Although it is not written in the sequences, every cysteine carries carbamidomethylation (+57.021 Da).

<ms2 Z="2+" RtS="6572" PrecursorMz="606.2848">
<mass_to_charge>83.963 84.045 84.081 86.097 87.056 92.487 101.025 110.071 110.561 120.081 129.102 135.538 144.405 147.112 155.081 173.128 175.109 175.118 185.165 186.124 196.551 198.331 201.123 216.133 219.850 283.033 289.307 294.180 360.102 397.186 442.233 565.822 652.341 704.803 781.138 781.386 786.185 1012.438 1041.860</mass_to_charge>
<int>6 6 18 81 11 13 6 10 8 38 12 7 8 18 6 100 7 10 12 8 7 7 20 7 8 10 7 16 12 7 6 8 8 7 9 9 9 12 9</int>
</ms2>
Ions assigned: 147.112 [y1 +K]; 294.180 [y2 +F]; 652.341 [y5 +LNM]; 781.386 [y6 +E]; 201.123 [b2 +SL]; 129.102 [y1-H2O]; 173.128 [a2]; 360.102 [internal DDE]; 84.045 [E-H2O immonium]; 84.081 [K-NH3 immonium]; 86.097 [L/I immonium]; 87.056 [N immonium]; 120.081 [F immonium]
Possible sequences:
  SLDDELNMFK - 99%
Chemical formula: C52H82N12O19S; Monoisotopic mass: 1210.5540 Da; Intensity explained: 62%; Bonds covered: 5 of 9; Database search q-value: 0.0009; From protein: NFKB repressing factor (NKRF, A0A671X553); Residues: 388-397; Observed mass: 1210.555 Da

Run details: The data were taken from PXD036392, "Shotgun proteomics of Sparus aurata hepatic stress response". Sample origin: Sparus aurata. Conditions of this sample: material: liver; trial: overcrowding; time: 54 days. Digestion was done with trypsin. Note that the instrument was Q Exactive.